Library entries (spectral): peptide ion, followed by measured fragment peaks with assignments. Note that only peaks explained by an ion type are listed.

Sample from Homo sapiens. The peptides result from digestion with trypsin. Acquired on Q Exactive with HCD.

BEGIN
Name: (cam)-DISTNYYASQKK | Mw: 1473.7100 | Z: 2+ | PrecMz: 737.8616
[129.10,225] = y1-H2O;
[130.09,42] = y1-NH3;
[136.08,77] = imm(Y);
[145.06,107] = a1;
[147.11,74] = y1;
[173.06,19] = b1;
[173.13,15] = internal-IS-CO;
[201.12,38] = internal-IS;
[216.10,57] = internal-TN;
[235.11,17] = internal-YA;
[250.12,17] = internal-NY-CO;
[257.16,16] = internal-QK;
[257.20,16] = y2-H2O;
[258.14,1000] = a2;
[275.21,53] = y2;
[278.11,21] = internal-NY;
[286.14,139] = b2;
[303.13,24] = internal-STN;
[344.19,17] = internal-SQK;
[355.16,44] = b3-H2O;
[373.17,32] = b3;
[379.16,14] = internal-TNY;
[385.26,20] = y3-H2O;
[386.24,18] = y3-NH3;
[403.27,26] = y3;
[441.18,15] = internal-NYY;
[450.20,13] = internal-YASQ;
[466.19,31] = internal-STNY;
[490.30,97] = y4;
[561.34,83] = y5;
[724.40,83] = y6;
[887.46,54] = y7;
[984.47,15] = y8-NH3;
[1001.50,51] = y8;
[1102.55,61] = y9;
[1171.57,21] = y10-H2O;
[1172.56,39] = y10-NH3;
[1189.58,222] = y10
END
Probability: 85%